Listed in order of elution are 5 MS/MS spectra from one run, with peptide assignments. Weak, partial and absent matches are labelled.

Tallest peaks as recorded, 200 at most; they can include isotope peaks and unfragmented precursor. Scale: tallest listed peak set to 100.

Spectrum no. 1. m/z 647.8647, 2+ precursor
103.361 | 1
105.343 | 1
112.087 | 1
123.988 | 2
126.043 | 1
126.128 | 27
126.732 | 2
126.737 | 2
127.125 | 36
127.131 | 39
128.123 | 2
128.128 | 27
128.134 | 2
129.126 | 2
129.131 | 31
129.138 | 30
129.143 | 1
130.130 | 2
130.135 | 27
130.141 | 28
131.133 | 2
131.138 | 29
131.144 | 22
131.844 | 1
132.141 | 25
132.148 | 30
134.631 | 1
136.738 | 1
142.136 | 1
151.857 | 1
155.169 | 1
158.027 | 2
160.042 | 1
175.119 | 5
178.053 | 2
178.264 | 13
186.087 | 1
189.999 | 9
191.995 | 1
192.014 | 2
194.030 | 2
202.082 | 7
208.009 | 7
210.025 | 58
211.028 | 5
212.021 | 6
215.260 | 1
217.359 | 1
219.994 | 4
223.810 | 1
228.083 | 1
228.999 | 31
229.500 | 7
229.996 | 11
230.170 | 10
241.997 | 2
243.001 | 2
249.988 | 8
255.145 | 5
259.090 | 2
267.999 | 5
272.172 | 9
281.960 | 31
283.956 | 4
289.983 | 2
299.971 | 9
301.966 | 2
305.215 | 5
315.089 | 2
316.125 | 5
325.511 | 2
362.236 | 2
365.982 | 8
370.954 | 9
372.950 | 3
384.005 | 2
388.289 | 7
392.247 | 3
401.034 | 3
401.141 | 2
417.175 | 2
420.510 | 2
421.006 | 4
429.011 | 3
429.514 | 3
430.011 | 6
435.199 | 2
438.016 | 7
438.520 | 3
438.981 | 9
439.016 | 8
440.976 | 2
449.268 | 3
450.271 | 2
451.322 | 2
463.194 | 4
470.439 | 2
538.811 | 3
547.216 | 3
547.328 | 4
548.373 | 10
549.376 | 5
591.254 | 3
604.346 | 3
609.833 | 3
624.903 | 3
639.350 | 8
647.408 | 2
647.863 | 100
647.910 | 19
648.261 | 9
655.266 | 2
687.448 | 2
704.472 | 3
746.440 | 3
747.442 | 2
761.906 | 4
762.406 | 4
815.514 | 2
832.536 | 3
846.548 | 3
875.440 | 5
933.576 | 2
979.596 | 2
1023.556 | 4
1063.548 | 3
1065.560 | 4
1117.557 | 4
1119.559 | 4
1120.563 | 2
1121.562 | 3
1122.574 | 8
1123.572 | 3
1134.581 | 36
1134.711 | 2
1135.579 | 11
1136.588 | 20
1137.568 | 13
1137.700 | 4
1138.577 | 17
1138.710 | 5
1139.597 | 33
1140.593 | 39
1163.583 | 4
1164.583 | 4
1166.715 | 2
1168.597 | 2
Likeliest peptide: SNNFQK[TMTpro]PR
Assignment confidence: 90%
Alternatives: nothing close
Chemical formula: C50[13C]7H92N16[15N]2O16
Theoretical neutral mass: 1293.7114 Da
Peak annotations:
imm. R-NH3 112.09
reporter ion 126.13
reporter ion 127.13
reporter ion 127.13
reporter ion 128.12
reporter ion 128.13
reporter ion 128.13
reporter ion 129.13
reporter ion 129.13
reporter ion 129.14
reporter ion 129.14
reporter ion 130.13
reporter ion 130.14
reporter ion 130.14
reporter ion 131.13
reporter ion 131.14
reporter ion 131.14
reporter ion 132.14
reporter ion 132.15
y1 175.12
b2 202.08
y2-NH3 255.15
y2 272.17
tag ion 305.22
b3 316.13
a4 435.20
b4 463.19
y6-NH3 2+ 538.81
y6 2+ 547.33
b5 591.25
y7 2+ 604.35
prec-NH3 2+ 639.35
prec 2+ 647.86
y3-NH3 687.45
y3 704.47
y4-NH3 815.51
y4 832.54
y5 979.60
b6 1023.56

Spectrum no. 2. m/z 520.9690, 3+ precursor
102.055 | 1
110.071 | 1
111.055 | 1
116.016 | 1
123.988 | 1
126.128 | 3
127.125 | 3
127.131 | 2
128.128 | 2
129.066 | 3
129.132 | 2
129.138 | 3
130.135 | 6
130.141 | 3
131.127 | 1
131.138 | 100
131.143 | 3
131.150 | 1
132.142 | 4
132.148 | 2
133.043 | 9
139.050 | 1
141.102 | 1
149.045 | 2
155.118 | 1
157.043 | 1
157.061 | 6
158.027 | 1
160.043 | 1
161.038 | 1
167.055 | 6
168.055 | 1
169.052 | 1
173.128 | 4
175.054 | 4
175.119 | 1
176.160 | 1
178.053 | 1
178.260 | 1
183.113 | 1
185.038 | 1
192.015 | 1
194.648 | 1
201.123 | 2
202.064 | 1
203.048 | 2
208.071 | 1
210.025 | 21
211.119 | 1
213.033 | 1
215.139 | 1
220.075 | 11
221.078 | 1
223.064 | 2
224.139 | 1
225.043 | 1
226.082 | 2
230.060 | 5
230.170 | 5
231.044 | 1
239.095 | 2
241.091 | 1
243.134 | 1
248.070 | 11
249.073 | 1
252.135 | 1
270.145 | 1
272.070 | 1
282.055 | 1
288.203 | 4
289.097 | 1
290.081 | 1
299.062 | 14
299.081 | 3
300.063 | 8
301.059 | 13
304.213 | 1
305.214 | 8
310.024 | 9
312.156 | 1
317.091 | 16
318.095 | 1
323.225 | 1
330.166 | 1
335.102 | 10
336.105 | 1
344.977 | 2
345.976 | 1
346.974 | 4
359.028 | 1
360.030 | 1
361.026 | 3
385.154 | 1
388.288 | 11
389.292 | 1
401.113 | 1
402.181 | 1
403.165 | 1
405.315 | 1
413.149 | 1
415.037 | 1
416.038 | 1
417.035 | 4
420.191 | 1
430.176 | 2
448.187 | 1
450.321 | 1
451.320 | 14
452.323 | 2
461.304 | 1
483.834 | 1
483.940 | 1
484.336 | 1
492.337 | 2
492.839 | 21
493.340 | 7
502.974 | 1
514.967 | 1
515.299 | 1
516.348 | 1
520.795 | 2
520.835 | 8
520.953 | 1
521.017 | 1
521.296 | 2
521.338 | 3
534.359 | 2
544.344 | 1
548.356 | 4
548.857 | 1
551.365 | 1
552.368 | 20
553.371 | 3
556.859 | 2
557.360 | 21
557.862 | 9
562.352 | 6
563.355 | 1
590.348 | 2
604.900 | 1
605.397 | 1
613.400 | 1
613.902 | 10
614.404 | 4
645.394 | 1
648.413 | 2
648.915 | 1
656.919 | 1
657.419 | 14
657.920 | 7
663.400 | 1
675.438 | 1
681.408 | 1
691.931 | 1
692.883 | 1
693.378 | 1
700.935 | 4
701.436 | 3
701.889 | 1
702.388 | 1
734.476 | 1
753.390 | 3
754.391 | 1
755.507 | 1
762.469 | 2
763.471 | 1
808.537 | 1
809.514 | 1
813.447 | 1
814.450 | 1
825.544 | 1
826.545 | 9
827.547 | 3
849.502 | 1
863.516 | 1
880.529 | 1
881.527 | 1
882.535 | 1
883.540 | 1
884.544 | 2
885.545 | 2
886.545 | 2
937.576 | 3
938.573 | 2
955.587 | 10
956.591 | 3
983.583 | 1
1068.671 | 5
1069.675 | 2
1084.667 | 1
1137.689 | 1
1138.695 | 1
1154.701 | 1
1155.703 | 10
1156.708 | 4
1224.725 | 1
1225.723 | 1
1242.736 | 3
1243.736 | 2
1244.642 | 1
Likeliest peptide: C[Carbamidomethyl]SSLEK[TMTpro]TK[TMTpro]
Assignment confidence: 99%
Alternatives: nothing close
Chemical formula: C54[13C]14H119N13[15N]4O21S
Theoretical neutral mass: 1559.8838 Da
Peak annotations:
imm. E 102.06
reporter ion 126.13
reporter ion 127.13
reporter ion 127.13
reporter ion 128.13
reporter ion 129.13
reporter ion 129.14
reporter ion 130.14
reporter ion 130.14
reporter ion 131.14
reporter ion 131.14
reporter ion 131.15
reporter ion 132.14
reporter ion 132.15
imm. C(cam) 133.04
int. SL-CO 173.13
int. SL-H2O 183.11
int. SL 201.12
int. LE-CO 215.14
a2 220.08
a2 13C 221.08
b2-H2O 230.06
int. LE 243.13
b2 248.07
b2 13C 249.07
tag ion 305.21
int. SLE-H2O 312.16
b3-H2O 317.09
b3-H2O 13C 318.10
int. SLE 330.17
b3 335.10
b3 13C 336.11
a4 420.19
b4-H2O 430.18
b4 448.19
y1 451.32
y1 13C 452.32
y3-H2O 2+ 483.83
y3-H2O 2+ 13C 484.34
y3 2+ 492.84
y3 2+ 13C 493.34
prec-H2O 3+ 514.97
prec-H2O 3+ 13C 515.30
y2-H2O 534.36
int. EK[TMTpro]-H2O 544.34
y4-H2O 2+ 548.36
y4-H2O 2+ 13C 548.86
y2 552.37
y2 13C 553.37
y4 2+ 557.36
y4 2+ 13C 557.86
int. EK[TMTpro] 562.35
int. EK[TMTpro] 13C 563.36
y5-H2O 2+ 604.90
y5-H2O 2+ 13C 605.40
y5 2+ 613.90
y5 2+ 13C 614.40
int. EK[TMTpro]T-H2O 645.39
y6-H2O 2+ 648.41
y6-H2O 2+ 13C 648.92
y6 2+ 657.42
y6 2+ 13C 657.92
int. EK[TMTpro]T 663.40
int. LEK[TMTpro] 675.44
y7-H2O 2+ 691.93
y7 2+ 700.94
y7 2+ 13C 701.44
int. SLEK[TMTpro] 762.47
int. SLEK[TMTpro] 13C 763.47

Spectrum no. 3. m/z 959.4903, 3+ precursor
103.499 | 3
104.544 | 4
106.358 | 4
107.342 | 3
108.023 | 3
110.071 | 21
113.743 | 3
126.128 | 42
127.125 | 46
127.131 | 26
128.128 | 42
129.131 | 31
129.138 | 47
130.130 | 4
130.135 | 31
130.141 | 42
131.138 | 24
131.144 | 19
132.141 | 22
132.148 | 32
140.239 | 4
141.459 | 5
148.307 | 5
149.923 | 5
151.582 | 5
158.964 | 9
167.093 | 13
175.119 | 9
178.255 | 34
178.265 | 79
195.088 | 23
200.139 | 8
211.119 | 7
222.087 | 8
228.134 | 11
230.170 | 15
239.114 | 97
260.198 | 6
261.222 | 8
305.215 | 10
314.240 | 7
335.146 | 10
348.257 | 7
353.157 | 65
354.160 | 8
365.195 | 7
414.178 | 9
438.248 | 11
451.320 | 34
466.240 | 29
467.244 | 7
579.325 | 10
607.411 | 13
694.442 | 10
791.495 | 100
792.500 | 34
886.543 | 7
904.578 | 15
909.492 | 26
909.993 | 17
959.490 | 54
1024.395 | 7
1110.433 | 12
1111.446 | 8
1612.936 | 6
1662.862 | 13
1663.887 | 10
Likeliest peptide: THNILFSTDYETHEFHLPSGVK[TMTpro]
Assignment confidence: 90%
Alternatives: nothing close
Chemical formula: C125[13C]7H195N31[15N]2O39
Theoretical neutral mass: 2875.4465 Da
Peak annotations:
imm. H 110.07
reporter ion 126.13
reporter ion 127.13
reporter ion 127.13
reporter ion 128.13
reporter ion 129.13
reporter ion 129.14
reporter ion 130.13
reporter ion 130.14
reporter ion 130.14
reporter ion 131.14
reporter ion 131.14
reporter ion 132.14
reporter ion 132.15
int. NI-CO 200.14
a2 211.12
int. NI 228.13
b2 239.11
tag ion 305.22
b3-H2O 335.15
b3 353.16
b3 13C 354.16
int. HNI 365.20
int. HEF 414.18
a4 438.25
y1 451.32
b4 466.24
b4 13C 467.24
b5 579.33
y3 607.41
y4 694.44
y5 791.50
y5 13C 792.50
y6 904.58
prec 3+ 959.49

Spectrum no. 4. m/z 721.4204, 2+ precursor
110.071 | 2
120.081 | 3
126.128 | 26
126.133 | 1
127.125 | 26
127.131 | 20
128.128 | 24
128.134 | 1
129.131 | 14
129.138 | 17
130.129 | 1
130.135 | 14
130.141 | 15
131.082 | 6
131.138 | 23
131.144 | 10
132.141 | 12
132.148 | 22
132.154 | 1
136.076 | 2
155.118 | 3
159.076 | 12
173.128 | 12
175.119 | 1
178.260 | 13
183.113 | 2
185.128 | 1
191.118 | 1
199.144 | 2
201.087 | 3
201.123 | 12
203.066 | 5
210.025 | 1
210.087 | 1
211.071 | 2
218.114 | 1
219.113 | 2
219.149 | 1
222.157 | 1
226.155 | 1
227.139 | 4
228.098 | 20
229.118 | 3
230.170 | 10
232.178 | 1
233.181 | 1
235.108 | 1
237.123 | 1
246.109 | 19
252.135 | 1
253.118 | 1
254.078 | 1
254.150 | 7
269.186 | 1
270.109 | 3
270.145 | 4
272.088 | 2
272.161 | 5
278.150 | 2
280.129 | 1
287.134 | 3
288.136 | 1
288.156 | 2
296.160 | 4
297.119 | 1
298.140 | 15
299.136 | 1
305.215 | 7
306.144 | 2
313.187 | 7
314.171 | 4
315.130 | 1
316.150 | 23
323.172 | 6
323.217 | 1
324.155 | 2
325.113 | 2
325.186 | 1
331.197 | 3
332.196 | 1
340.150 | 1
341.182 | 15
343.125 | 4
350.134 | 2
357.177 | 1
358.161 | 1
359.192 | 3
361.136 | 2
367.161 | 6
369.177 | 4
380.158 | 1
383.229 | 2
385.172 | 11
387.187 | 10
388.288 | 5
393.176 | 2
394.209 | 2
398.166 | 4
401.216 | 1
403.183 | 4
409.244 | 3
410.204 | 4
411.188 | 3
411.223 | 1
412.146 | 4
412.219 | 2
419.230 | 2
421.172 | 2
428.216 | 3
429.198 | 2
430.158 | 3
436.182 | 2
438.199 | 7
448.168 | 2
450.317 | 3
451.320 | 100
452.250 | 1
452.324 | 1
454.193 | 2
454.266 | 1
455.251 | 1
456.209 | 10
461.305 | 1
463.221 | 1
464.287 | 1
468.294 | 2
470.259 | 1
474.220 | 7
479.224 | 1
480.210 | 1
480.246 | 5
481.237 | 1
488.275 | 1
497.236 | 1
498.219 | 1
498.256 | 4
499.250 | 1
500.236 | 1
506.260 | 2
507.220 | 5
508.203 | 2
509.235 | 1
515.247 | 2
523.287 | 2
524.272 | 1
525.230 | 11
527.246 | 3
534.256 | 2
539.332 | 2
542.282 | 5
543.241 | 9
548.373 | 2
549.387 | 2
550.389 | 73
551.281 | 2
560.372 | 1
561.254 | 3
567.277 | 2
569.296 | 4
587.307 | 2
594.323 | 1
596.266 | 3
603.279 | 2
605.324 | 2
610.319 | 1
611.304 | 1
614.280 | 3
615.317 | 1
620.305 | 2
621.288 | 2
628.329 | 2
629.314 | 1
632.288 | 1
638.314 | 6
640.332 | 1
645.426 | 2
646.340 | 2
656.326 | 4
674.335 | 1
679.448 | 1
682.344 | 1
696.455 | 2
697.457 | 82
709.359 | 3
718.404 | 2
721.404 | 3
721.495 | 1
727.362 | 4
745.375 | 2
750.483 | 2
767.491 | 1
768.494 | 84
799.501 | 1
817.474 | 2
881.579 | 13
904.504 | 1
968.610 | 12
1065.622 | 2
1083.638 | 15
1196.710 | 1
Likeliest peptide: SASIDSLAFVK[TMTpro]
Assignment confidence: 90%
Alternatives: nothing close
Chemical formula: C59[13C]7H109N13[15N]2O20
Theoretical neutral mass: 1440.8149 Da
Peak annotations:
imm. F 120.08
reporter ion 126.13
reporter ion 126.13
reporter ion 127.13
reporter ion 127.13
reporter ion 128.13
reporter ion 128.13
reporter ion 129.13
reporter ion 129.14
reporter ion 130.13
reporter ion 130.14
reporter ion 130.14
reporter ion 131.14
reporter ion 131.14
reporter ion 132.14
reporter ion 132.15
reporter ion 132.15
b2 159.08
int. SI-CO 173.13
int. SI-H2O 183.11
int. LA 185.13
int. AF-CO 191.12
int. SI 201.12
int. DS 203.07
a3 218.11
int. AF 219.11
b3-H2O 228.10
int. ID 229.12
b3 246.11
int. ASI-H2O 254.15
int. ASI 272.16
int. SID-H2O 298.14
tag ion 305.22
int. SID 316.15
a4 331.20
int. LAF 332.20
b4-H2O 341.18
b4 359.19
int. ASID 387.19
int. SIDS 403.18
int. SLAF 419.23
y1 451.32
y1 13C 452.32
b5-H2O 456.21
b5 474.22
b6-H2O 543.24
y2 550.39
b6 561.25
a7 646.34
b7-H2O 656.33
b7 674.34
y3-H2O 679.45
y3 697.46
b8-H2O 727.36
b8 745.38
y4-H2O 750.48
y4 768.49
y5 881.58
y6 968.61
y7-H2O 1065.62
y7 1083.64

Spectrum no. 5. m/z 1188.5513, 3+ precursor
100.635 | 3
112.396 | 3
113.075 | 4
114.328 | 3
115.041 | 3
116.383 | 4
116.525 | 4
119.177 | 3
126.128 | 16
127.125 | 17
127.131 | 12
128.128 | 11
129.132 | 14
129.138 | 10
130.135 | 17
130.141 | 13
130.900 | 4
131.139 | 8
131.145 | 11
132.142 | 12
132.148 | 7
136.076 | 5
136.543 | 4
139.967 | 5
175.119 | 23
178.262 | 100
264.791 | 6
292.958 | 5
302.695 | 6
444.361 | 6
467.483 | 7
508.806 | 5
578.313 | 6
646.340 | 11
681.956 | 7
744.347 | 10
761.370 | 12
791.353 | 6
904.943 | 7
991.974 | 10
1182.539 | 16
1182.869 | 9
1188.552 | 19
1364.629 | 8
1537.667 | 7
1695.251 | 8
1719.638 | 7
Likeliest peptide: [TMTpro]-TGDQEERQ[Deamidated]DYINLDESEAAAFDDEWRR
Assignment confidence: 30%
Alternatives: [TMTpro]-TGDQ[Deamidated]EERQDYINLDESEAAAFDDEWRR, 20%; [TMTpro]-TGDQEERQDYINLDESEAAAFDDEWRR at M+1, 10%
The 1 Da shift has two readings: isotope or deamidation.
Peak annotations under the best match:
reporter ion 126.13
reporter ion 127.13
reporter ion 127.13
reporter ion 128.13
reporter ion 129.13
reporter ion 129.14
reporter ion 130.14
reporter ion 130.14
reporter ion 131.14
reporter ion 131.15
reporter ion 132.14
reporter ion 132.15
imm. Y 136.08
y1 175.12
b3 578.31
y4 646.34
y5-NH3 744.35
y5 761.37
y13 2+ 791.35
b14 2+ 991.97
prec-H2O 3+ 1182.54
prec-H2O 3+ 13C 1182.87
prec 3+ 1188.55
b9 1364.63
b26 2+ 1695.25

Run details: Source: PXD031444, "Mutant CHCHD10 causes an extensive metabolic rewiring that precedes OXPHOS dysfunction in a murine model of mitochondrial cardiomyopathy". The biological source of the sample is Mus musculus. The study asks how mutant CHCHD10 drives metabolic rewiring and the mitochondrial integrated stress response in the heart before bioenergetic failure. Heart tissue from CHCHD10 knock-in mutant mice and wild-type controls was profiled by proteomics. The sample: material: heart. Proteolytic enzyme: trypsin. Instrument: Orbitrap Fusion Lumos, HCD.